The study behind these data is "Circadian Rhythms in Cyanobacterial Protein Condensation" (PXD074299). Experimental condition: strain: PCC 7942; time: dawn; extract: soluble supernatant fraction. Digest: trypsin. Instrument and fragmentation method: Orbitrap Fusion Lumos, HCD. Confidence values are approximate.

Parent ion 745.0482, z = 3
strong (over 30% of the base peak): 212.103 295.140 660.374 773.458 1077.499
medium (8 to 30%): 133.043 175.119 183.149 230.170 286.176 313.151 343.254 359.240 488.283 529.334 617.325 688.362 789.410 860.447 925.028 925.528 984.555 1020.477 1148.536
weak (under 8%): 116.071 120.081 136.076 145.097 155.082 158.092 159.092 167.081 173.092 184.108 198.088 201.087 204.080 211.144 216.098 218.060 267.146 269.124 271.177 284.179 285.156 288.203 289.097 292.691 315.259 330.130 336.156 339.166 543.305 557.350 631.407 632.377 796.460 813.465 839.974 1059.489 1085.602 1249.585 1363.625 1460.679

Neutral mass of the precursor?
2232.123 Da, where the mass equals 3 times (m/z − 1.00728).

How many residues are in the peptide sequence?
Its length is 18 residues.

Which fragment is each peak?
{"175.119": "y1 +R", "288.203": "y2 +I", "359.240": "y3 +A", "488.283": "y4 +E", "617.325": "y5 +E", "688.362": "y6 +A", "789.410": "y7 +T", "860.447": "y8 +A", "1020.477": "y9 +C(+57.02)", "1077.499": "y10 +G", "1148.536": "y11 +A", "1249.585": "y12 +T", "1363.625": "y13 +N", "1460.679": "y14 +P", "343.254": "b1 +(+229.16)-I", "529.334": "b2 +W", "660.374": "b3 +M", "773.458": "b4 +L", "984.555": "b6 +PN", "1085.602": "b7 +T", "158.092": "y1-NH3", "271.177": "y2-NH3", "1059.489": "y10-H2O", "315.259": "a1", "632.377": "a3", "145.097": "TA-CO internal", "155.082": "TA-H2O internal", "173.092": "TA internal", "183.149": "LP-CO internal", "184.108": "PN-CO internal", "198.088": "NT-H2O internal", "201.087": "AE internal", "211.144": "LP internal", "212.103": "PN internal", "216.098": "NT internal", "218.060": "GC(+57.02) internal", "289.097": "AGC(+57.02) internal", "295.140": "PNT-H2O internal", "313.151": "PNT internal", "330.130": "AEE internal", "133.043": "C(cam) immonium", "159.092": "W immonium", "230.170": "whole tag"}

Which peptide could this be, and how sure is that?
(+229.16)-IWMLPNTAGC(+57.02)ATAEEAIR 99%

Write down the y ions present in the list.
y1, y2, y3, y4, y5, y6, y7, y8, y9, y10, y11, y12, y13 and y14.